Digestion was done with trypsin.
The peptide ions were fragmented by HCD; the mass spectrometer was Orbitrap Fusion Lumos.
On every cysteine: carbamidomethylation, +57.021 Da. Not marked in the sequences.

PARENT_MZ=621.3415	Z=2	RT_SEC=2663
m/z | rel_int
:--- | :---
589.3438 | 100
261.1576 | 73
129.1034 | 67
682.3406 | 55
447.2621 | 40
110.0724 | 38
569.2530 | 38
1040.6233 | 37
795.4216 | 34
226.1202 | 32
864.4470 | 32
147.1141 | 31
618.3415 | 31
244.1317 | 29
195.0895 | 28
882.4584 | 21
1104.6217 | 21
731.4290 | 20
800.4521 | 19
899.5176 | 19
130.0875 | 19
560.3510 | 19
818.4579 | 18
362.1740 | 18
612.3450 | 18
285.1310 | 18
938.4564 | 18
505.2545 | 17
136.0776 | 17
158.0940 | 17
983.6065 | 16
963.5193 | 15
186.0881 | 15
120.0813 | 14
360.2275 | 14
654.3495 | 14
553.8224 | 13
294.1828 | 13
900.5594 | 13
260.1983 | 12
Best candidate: HGM(ox)NLLLSVNK (99%)
Chemical formula: C53H92N16O16S
Error: +7.0 ppm
Intensity explained: 78%
Bond coverage: 9 of 10
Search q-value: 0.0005
Peak labels:
prec-CH4SO 2+ 589.3438
y2 261.1576
y1-H2O 129.1034
b6 682.3406
y4 447.2621
H immonium 110.0724
b5 569.2530
y10-CH4SO 1040.6233
b7 795.4216
b8-H2O 864.4470
y1 147.1141
b6-CH4SO 618.3415
y2-NH3 244.1317
b2 195.0895
b8 882.4584
y10 1104.6217
b7-CH4SO 731.4290
y1-NH3 130.0875
y5 560.3510
b8-CH4SO 818.4579
b5 2+ 285.1310
b5-CH4SO 505.2545
b9-H2O 963.5193
y3 360.2275
a6 654.3495
y8 900.5594